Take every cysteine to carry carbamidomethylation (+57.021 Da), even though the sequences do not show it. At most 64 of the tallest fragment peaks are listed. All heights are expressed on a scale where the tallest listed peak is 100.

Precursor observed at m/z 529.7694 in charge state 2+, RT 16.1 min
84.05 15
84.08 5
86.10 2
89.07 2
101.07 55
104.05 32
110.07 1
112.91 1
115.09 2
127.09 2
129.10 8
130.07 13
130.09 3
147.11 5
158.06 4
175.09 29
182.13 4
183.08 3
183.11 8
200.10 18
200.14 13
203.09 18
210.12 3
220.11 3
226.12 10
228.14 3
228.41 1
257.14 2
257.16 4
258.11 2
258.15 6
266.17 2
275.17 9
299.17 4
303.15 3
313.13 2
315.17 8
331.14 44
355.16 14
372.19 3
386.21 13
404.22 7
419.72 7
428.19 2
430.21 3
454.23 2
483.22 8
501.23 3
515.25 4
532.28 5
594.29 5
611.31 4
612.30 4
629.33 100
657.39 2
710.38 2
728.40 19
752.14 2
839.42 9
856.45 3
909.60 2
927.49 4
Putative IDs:
1. MAQVPQEQK (high, 99%)
Elemental formula: C44H75N13O15S; Precursor mass error: +1.5 ppm; Share of listed intensity explained: 88%; Cleavages seen: 8 of 8; Species: Gibberella zeae
Fragment assignments: 84.05 E-H2O immonium, 84.08 K-NH3 immonium, 101.07 Q immonium, 104.05 M immonium, 129.10 y1-H2O, 130.09 y1-NH3, 147.11 y1, 175.09 a2, 200.10 internal AQ, 200.14 internal QV-CO, 203.09 b2, 226.12 internal PQ, 228.14 internal QV, 257.16 y2-H2O, 258.11 internal QE, 258.15 y2-NH3, 275.17 y2, 299.17 internal AQV, 303.15 a3, 313.13 b3-H2O, 315.17 y5++, 331.14 b3, 355.16 internal PQE, 386.21 y3-H2O, 404.22 y3, 419.72 y7-H2O++, 430.21 b4, 454.23 internal VPQE, 483.22 internal PQEQ, 515.25 y4-NH3, 532.28 y4, 611.31 y5-H2O, 612.30 y5-NH3, 629.33 y5, 710.38 y6-H2O, 728.40 y6, 839.42 y7-NH3, 856.45 y7, 927.49 y8

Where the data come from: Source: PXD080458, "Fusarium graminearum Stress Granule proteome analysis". Species: Fusarium graminearum. Sample details: extract: stress granule-enriched fraction. Digest: trypsin. Note that the instrument was Q Exactive.